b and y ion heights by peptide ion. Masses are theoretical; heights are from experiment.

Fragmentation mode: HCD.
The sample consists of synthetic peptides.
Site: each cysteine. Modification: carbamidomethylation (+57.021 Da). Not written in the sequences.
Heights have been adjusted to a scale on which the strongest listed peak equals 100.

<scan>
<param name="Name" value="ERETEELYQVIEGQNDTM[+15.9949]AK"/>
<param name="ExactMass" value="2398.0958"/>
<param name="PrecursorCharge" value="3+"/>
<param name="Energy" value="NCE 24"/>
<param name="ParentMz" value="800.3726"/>
<mz_values>147.11 218.15 365.19 412.18 415.19 440.70 444.21 466.23 505.22 516.24 525.74 561.76 581.26 589.77 611.29 639.30 645.28 675.32 695.30 695.85 756.85 760.37 774.33 788.88 823.36 852.91 880.38 887.41 1009.43 1050.47 1122.51 1178.53 1221.58 1277.60 1349.64 1390.68 1519.73 1576.75</mz_values>
<intensity_values>9 11 6 3 2 1 9 10 7 2 29 22 17 81 7 87 4 4 22 14 1 11 12 2 17 3 100 50 80 26 49 41 18 37 3 8 3 2</intensity_values>
<annotation>"y1" "y2" "y3" "y7(2+)" "b3" "y8(2+)" "b7(2+)" "y4" "y9(2+)" "b4" "b8(2+)" "y10(2+)" "y5" "b9(2+)" "y11(2+)" "b10(2+)" "b5" "y12(2+)" "y6" "b11(2+)" "y13(2+)" "b12(2+)" "b6" "b13(2+)" "y7" "b14(2+)" "y8" "b7" "y9" "b8" "y10" "b9" "y11" "b10" "y12" "b11" "b12" "b13"</annotation>
</scan>

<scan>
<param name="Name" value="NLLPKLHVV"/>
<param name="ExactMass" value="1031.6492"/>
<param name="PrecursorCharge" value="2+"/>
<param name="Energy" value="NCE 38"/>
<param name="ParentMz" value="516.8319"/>
<mz_values>118.09 217.15 228.13 341.22 346.73 354.21 403.27 408.76 458.29 467.30 595.39 679.45 692.45 805.53 816.51</mz_values>
<intensity_values>4 12 100 38 15 52 4 4 4 17 12 6 70 17 11</intensity_values>
<annotation>"y1" "y2" "b2" "b3" "y6(2+)" "y3" "y7(2+)" "b7(2+)" "b8(2+)" "y4" "y5" "b6" "y6" "y7" "b7"</annotation>
</scan>

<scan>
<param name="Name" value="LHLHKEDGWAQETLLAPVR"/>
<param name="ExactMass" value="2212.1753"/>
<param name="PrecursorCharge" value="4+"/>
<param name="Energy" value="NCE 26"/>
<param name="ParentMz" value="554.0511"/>
<mz_values>175.12 186.12 221.64 251.15 371.24 439.22 442.28 482.24 515.92 555.36 558.78 594.30 655.02 658.33 668.45 722.85 769.49 773.38 829.92 886.46 898.54</mz_values>
<intensity_values>7 12 6 9 59 4 76 11 20 100 7 13 5 23 28 36 10 73 50 14 4</intensity_values>
<annotation>"y1" "y3(2+)" "y4(2+)" "b2" "y3" "b11(3+)" "y4" "b12(3+)" "b13(3+)" "y5" "b9(2+)" "b10(2+)" "y17(3+)" "b11(2+)" "y6" "b12(2+)" "y7" "b13(2+)" "b14(2+)" "b15(2+)" "y8"</annotation>
</scan>

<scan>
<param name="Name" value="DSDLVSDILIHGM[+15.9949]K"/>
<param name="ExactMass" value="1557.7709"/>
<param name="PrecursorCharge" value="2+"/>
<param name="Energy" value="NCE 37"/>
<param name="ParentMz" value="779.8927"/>
<mz_values>147.11 203.07 294.15 318.09 351.17 431.18 471.76 488.23 515.27 530.25 564.81 601.31 617.28 714.40 732.30 827.48 845.39 942.51 958.47 1029.54 1128.61 1356.72</mz_values>
<intensity_values>3 11 4 100 11 20 1 25 1 5 1 7 1 4 1 3 1 2 1 10 3 1</intensity_values>
<annotation>"y1" "b2" "y2" "b3" "y3" "b4" "y8(2+)" "y4" "y9(2+)" "b5" "y10(2+)" "y5" "b6" "y6" "b7" "y7" "b8" "y8" "b9" "y9" "y10" "y12"</annotation>
</scan>

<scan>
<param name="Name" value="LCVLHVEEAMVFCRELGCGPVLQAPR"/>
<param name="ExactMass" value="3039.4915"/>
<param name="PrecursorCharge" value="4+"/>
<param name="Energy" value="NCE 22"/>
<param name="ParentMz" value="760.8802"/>
<mz_values>175.12 292.68 343.21 390.74 419.25 471.27 526.27 527.78 584.35 641.32 780.47 837.49 880.44 929.97 993.98 1051.52 1102.51 1131.02 1182.56 1229.08</mz_values>
<intensity_values>12 14 18 63 20 65 37 36 50 19 39 18 100 51 37 16 21 47 41 15</intensity_values>
<annotation>"y1" "y5(2+)" "y3" "y7(2+)" "y8(2+)" "y4" "b9(2+)" "y10(2+)" "y5" "b11(2+)" "y7" "y8" "y15(2+)" "y16(2+)" "b16(2+)" "b9" "b18(2+)" "b19(2+)" "b10" "b21(2+)"</annotation>
</scan>

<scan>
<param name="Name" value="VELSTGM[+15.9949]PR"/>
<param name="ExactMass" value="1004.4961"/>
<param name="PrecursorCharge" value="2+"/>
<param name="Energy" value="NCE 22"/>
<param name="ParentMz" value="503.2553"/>
<mz_values>175.12 229.12 272.17 289.14 332.66 342.20 389.20 419.21 429.23 453.72 476.23 530.28 577.28 587.30 664.31 734.34 777.39 906.43</mz_values>
<intensity_values>1 100 7 1 1 23 18 2 7 5 20 2 23 1 60 2 87 6</intensity_values>
<annotation>"y1" "b2" "y2" "y5(2+)" "y6(2+)" "b3" "y7(2+)" "y3" "b4" "y8(2+)" "y4" "b5" "y5" "b6" "y6" "b7" "y7" "y8"</annotation>
</scan>

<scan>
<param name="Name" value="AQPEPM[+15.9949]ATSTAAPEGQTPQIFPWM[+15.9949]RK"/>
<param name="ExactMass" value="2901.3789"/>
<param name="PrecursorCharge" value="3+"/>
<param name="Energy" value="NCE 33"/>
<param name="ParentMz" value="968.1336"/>
<mz_values>147.11 200.10 297.16 303.21 367.19 426.20 440.73 450.25 523.25 609.83 636.33 660.35 733.38 752.89 865.94 880.45 901.46 936.97 987.50 993.53 1030.45 1031.01 1081.54 1117.06 1121.59 1172.53 1218.65 1239.10 1319.69 1504.77 1730.87 1801.91</mz_values>
<intensity_values>3 100 7 12 17 10 9 7 5 56 8 13 99 7 40 66 18 11 5 21 4 6 10 13 9 5 76 18 14 8 27 5</intensity_values>
<annotation>"y1" "b2" "b3" "y2" "y5(2+)" "b4" "y6(2+)" "y3" "b5" "y9(2+)" "y4" "y10(2+)" "y5" "y12(2+)" "y14(2+)" "y6" "y15(2+)" "y16(2+)" "y17(2+)" "y7" "b10" "y18(2+)" "y19(2+)" "y20(2+)" "y8" "b12" "y9" "y22(2+)" "y10" "y12" "y14" "y15"</annotation>
</scan>

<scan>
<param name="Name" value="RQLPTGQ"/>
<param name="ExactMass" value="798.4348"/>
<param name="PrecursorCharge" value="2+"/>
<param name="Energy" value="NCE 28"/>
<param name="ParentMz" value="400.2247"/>
<mz_values>147.08 204.10 285.17 305.15 398.25 402.20 596.35 653.37</mz_values>
<intensity_values>56 43 31 6 100 25 42 40</intensity_values>
<annotation>"y1" "y2" "b2" "y3" "b3" "y4" "b5" "b6"</annotation>
</scan>

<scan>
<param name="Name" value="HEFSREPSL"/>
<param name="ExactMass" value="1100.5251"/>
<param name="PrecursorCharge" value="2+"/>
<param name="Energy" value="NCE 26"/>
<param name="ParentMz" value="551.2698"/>
<mz_values>110.07 132.10 267.11 316.19 414.18 442.21 485.72 688.36 786.35 835.43 964.47</mz_values>
<intensity_values>35 3 58 7 4 5 11 17 6 100 58</intensity_values>
<annotation>"imm H" "y1" "b2" "y3" "b3" "b7(2+)" "b8(2+)" "y6" "b6" "y7" "y8"</annotation>
</scan>

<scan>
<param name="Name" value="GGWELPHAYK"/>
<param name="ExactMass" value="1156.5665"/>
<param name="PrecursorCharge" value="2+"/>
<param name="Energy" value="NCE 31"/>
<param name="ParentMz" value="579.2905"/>
<mz_values>115.05 147.11 301.13 308.17 310.18 381.21 430.17 518.27 522.27 543.26 550.78 615.32 728.41 777.37 848.40 857.45 1011.47</mz_values>
<intensity_values>1 13 29 1 9 18 23 17 7 6 3 100 41 2 4 47 3</intensity_values>
<annotation>"b2" "y1" "b3" "y5(2+)" "y2" "y3" "b4" "y4" "y8(2+)" "b5" "y9(2+)" "y5" "y6" "b7" "b8" "y7" "b9"</annotation>
</scan>